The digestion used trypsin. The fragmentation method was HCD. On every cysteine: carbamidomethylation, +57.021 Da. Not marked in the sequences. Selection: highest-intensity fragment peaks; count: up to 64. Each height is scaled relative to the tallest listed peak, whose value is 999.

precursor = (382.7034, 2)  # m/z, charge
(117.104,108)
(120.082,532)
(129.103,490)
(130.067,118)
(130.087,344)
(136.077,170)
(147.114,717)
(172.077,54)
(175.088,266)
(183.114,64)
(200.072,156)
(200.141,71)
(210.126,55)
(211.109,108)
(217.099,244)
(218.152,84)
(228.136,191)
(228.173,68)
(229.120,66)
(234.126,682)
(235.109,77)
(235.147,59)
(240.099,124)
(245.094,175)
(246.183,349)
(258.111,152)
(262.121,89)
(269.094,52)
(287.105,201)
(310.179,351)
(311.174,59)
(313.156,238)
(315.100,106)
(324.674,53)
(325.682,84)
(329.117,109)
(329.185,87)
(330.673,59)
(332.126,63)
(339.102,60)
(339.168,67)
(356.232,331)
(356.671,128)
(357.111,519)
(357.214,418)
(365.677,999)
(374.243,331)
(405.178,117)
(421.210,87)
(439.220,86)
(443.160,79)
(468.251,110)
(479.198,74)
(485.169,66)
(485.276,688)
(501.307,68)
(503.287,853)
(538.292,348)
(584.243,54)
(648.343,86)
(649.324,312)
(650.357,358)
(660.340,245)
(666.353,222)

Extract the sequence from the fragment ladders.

Taking the precursor at m/z 382.7034 with its charge of 2+, we get a neutral mass of 763.392 Da.

The y series is read from the C-terminus and starts from water plus a proton (19.018):
y1 147.114: +128.096 = K
y2 246.183: +99.069 = V
y3 374.243: +128.060 = Q
y4 503.287: +129.044 = E
y5 650.357: +147.070 = F
Subtract the last y ion from the whole peptide (MH+): 114.04 = N

The matched peptide is NFEQVK, calculated mass 763.386 Da.

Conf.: confident, 99%
Fragment matches:
| m/z | ion |
|---|---|
| 503.287 | y4 |
| 147.114 | y1 |
| 485.276 | y4-18 |
| 234.126 | a2 |
| 120.082 | Imm-F |
| 129.103 | y1-18 |
| 357.214 | y3-17 |
| 650.357 | y5 |
| 246.183 | y2 |
| 130.087 | y1-17 |
| 356.232 | y3-18 |
| 374.243 | y3 |
| 228.136 | internal-QV |
| 245.094 | b2-17 |
| 258.111 | internal-EQ |
| 240.099 | internal-EQ-18 |
| 405.178 | internal-FEQ |
| 262.121 | b2 |
| 325.682 | y5^2+ |
| 200.141 | internal-QV-28 |
| 228.173 | y2-18 |